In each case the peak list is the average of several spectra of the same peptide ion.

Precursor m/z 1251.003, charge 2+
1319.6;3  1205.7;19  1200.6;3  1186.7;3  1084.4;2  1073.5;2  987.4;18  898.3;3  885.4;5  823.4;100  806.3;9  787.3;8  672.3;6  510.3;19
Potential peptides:
1) DKS[Phospho]DDEDEAPDPNAVPTDFTSR, probability 0.90
Mods: phosphorylation on S3 | Molecular formula: C99H150N27O47P | Cleavages seen: 4 of 21 | Order not fixed by the main ion series: D1-D7, E8-P10, D11-V15, P16-D18, F19-R22
Assigned peaks:
510.3	y4
823.4	y7
1319.6	y12
885.4	b7
806.3	y7-NH3
1186.7	y11-H2O
672.3	b6-H3PO4
787.3	b7-H3PO4
987.4	b9-H3PO4
1084.4	b10-H3PO4

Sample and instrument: The analysed material came from Zea mays. The data were collected using HCD fragmentation. Fragment m/z values are accurate only to about 0.5.